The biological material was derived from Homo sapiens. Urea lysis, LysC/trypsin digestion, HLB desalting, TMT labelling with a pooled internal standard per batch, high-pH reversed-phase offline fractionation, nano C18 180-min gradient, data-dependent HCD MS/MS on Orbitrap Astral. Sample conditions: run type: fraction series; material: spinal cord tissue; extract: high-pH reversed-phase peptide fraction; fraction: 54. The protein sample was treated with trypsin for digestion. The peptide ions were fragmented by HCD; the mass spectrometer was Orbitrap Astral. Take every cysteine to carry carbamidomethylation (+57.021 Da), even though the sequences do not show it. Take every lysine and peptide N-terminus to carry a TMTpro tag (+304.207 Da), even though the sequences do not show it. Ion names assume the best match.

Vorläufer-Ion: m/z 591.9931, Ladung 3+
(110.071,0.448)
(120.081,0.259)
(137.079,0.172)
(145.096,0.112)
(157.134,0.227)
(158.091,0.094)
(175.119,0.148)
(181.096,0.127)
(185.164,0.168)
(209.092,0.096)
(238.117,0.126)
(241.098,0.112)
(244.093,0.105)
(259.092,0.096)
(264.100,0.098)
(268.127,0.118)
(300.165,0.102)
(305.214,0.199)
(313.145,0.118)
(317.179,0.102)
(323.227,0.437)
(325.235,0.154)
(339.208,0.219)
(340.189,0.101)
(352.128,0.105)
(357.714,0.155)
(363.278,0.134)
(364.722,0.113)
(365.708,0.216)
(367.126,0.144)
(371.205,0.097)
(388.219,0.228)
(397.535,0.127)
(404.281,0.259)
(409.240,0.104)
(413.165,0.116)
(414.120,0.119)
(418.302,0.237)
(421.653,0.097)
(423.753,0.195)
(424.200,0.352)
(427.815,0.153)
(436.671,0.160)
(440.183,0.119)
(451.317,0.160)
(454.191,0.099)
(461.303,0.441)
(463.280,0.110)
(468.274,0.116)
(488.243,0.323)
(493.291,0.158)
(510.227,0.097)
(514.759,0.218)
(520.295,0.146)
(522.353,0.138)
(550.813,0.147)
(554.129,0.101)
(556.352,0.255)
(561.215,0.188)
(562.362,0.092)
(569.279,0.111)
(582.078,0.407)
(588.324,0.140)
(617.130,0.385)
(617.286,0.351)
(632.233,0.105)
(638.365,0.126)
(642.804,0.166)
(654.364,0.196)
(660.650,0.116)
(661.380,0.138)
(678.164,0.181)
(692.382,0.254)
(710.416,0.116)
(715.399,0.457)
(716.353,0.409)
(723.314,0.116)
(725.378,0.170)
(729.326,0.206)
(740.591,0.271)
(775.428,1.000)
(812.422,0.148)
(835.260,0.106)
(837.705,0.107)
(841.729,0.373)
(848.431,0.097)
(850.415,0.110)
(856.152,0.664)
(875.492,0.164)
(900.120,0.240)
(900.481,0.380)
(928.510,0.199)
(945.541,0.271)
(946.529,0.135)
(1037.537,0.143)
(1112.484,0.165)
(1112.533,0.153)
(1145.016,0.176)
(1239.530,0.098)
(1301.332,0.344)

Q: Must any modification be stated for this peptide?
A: None to report.

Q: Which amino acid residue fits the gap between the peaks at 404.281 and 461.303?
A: The residue matching the gap of 57.022 is glycine (G), residue mass 57.021.

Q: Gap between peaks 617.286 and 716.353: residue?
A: It works out to 99.067, which fits valine (V) (residue mass 99.068).

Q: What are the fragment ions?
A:
* 158.091 = y1-NH3
* 175.119 = y1
* 305.214 = cleaved tag
* 404.281 = b1
* 461.303 = b2
* 488.243 = y4
* 617.286 = y5
* 661.380 = b4
* 716.353 = y6
* 775.428 = b5
* 812.422 = y7-NH3
* 900.481 = y8
* 928.510 = b7-NH3
* 945.541 = b7

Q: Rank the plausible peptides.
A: VGAENVAIVEPSER (prob. 99%)

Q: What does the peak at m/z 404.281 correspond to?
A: m/z 404.281 is labelled b1, which refers to the first residue (V), charge 1+.